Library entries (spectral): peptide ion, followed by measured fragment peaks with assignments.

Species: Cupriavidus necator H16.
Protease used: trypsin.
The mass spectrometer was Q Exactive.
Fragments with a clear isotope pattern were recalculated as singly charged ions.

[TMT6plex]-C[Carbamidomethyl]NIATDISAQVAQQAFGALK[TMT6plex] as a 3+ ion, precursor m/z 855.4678
2689.383(26)
2565.400(100)
2560.367(9)
2447.261(25)
2411.284(18)
2319.210(8)
2246.160(8)
2220.184(8)
1646.939(22)
1402.724(9) b11
1303.653(12) b10
1200.650(24)
1175.594(7) b9
1162.680(7) y9
1157.588(14) b9-H2O
1118.582(6)
1104.563(11) b8
1089.903(7)
1087.558(61)
1046.564(7)
1017.533(7)
1017.524(23) b7
977.508(6)
963.585(6) y7
904.445(31) b6
860.490(7)
860.434(24)
836.530(8) y6 iso1
835.530(8) y6
789.416(7) b5
764.490(22) y5
731.443(48)
700.401(17)
688.371(15) b4
617.421(25) y4
617.331(8) b3
602.336(5)
594.384(51)
560.400(6) y3
523.347(47)
489.363(16) y2
438.269(20)
385.216(7)
376.278(53) y1
375.201(6)
343.257(6)
329.242(5)
328.165(6) internal AQQ
301.209(8)
301.132(8)
287.136(9) internal SAQ
230.172(59) cleaved tag
216.115(6)
209.105(8)
201.125(5)
200.141(5)
200.104(9)
175.120(13)
173.151(8)
136.077(17)
133.044(5) immonium C(cam)
120.082(20) immonium F
110.072(58)
101.072(9) immonium Q
Estimated confidence: 99%

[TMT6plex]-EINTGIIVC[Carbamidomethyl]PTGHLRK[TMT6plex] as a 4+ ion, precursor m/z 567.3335
1701.040(5)
1699.091(5)
1522.914(6) y11
1409.830(39) y10
1296.745(69) y9
1255.706(6)
1197.677(80) y8
1180.654(16) y8-NH3
1142.628(8)
1133.663(15) parent 2+
1102.637(5)
1043.557(11)
1037.647(100) y7
1020.620(15) y7-NH3
970.580(8) b7
940.590(9) y6
937.442(6)
883.527(5)
857.496(41) b6
839.547(5) y5
829.501(13) a6
822.510(9) y5-NH3
744.412(73) b5
733.350(4)
726.403(15) b5-H2O
700.383(4)
687.390(12) b4
669.381(27) b4-H2O
659.393(3) a4
643.364(5)
634.344(4)
628.429(10)
610.417(3)
586.342(14) b3
571.396(11)
541.297(6)
527.378(5)
523.287(5)
472.299(14) b2
444.305(4) a2
418.207(5)
414.293(3)
383.248(4) y4-NH3 2+
376.278(21) y1
359.215(15) b1
331.220(4) a1
301.209(3)
260.108(4) internal VC[Carbamidomethyl]
232.142(4)
230.172(35) cleaved tag
220.628(13)
213.161(4) internal IV
206.630(5)
198.089(4)
185.166(9) internal IV-CO
175.120(15)
173.151(5)
143.119(5)
136.077(13)
133.044(11) immonium C(cam)
120.082(15)
117.103(6)
112.088(7) immonium R-NH3
110.072(30) immonium H
Estimated confidence: 99%

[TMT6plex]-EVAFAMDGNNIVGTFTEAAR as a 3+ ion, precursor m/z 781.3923
2344.187(21)
1278.602(13) b10
1163.572(10)
1064.575(8) y10
1050.512(8) b8
993.494(20) b7
951.494(65) y9
878.467(24) b6
852.423(48) y8
813.513(7)
795.400(7) y7
756.448(6)
747.428(77) b5
694.353(7) y6
676.390(47) b4
648.395(7) a4
553.393(9)
547.286(9) y5
545.332(7)
529.320(41) b3
475.347(6)
473.331(8)
458.283(15) b2
447.315(7)
384.117(6)
376.278(38)
359.215(13) b1
343.257(38)
331.219(6) a1
329.241(6)
317.195(8) y3
315.261(19)
301.210(7)
288.206(7)
269.089(7)
247.076(6) internal MD
230.172(100) cleaved tag
229.156(18)
228.136(6) internal NI
226.120(7)
201.125(7)
200.141(6) internal NI-CO
197.130(6)
186.154(8)
183.089(9)
177.104(6)
175.120(44) y1
173.151(11)
169.135(10)
169.098(6)
168.078(6)
167.094(6)
159.093(11)
158.093(7) y1-NH3
143.119(8)
141.103(6)
136.077(21)
120.082(45) immonium F
115.088(7)
112.088(7) immonium R-NH3
110.072(26)
104.054(19) immonium M
102.056(10) immonium E
101.072(8)
Estimated confidence: 99%

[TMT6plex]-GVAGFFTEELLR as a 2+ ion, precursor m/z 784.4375
1567.875(100) parent
1549.860(3)
1523.841(4)
1440.883(5)
1412.753(53)
1393.744(3) b11
1338.716(5)
1310.826(16)
1292.815(9)
1280.686(9) b10
1223.792(8)
1182.621(12) y10
1167.592(11) b9
1152.757(8)
1139.591(3)
1111.582(6) y9
1039.673(16)
1038.547(8) b8
968.638(6)
940.637(6)
909.511(5) b7
891.500(7) b7-H2O
869.566(8)
808.459(11) b6
726.386(5)
633.395(4)
592.354(4)
530.334(6) y4
514.322(5) b4
498.344(5)
463.312(4)
457.301(5) b3
455.259(3)
421.291(3)
414.294(3)
401.291(10) y3
386.262(12) b2
376.278(11)
358.268(10) a2
343.256(4)
287.195(13) b1
271.176(6) y2-NH3
231.115(3)
231.099(4)
230.172(41) cleaved tag
212.104(5)
197.130(4)
186.155(5)
183.151(3)
175.120(37) y1
173.151(5)
169.098(4)
167.094(3)
159.092(3)
158.094(4) y1-NH3
136.077(15)
120.082(27) immonium F
116.072(3)
115.088(4)
112.088(5) immonium R-NH3
110.072(14)
104.054(3)
102.056(6) immonium E
101.072(3)
Estimated confidence: 99%

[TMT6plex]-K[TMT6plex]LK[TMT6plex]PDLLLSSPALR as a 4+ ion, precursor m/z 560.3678
2238.458(46) parent
2220.444(3)
2084.341(24)
2065.321(4)
1929.214(5)
1783.165(3) b10
1765.156(6) b10-H2O
1747.145(2)
1696.140(3) b9
1609.108(10) b8
1580.108(2)
1496.025(30) b7
1468.028(12) a7
1382.940(24) b6
1341.908(3)
1269.855(100) b5
1227.818(3)
1197.872(3)
1181.690(3) y11
1115.737(14)
1101.712(3)
1058.695(2)
1057.775(10) b3
1029.780(8) a3
969.612(9) y9
903.656(3)
856.528(3) y8
743.443(9) y7
686.441(4)
630.359(17) y6
601.305(2)
587.430(3) b1
577.357(2)
564.290(2)
543.327(4) y5
530.267(3)
504.216(2)
456.295(7) y4
447.315(10)
439.268(4) y4-NH3
433.298(3)
417.182(7)
376.278(10)
356.147(3)
302.156(2)
288.205(2) y2
274.160(3)
271.178(2) y2-NH3
230.171(12) cleaved tag
228.651(3) y4 2+
227.104(4)
226.120(2)
199.109(2)
175.120(13) y1
173.151(2)
169.098(2) internal PA
161.075(4)
158.093(3) y1-NH3
136.077(4)
120.082(5)
113.072(2)
110.072(3)
102.056(2)
101.072(2)
Estimated confidence: 99%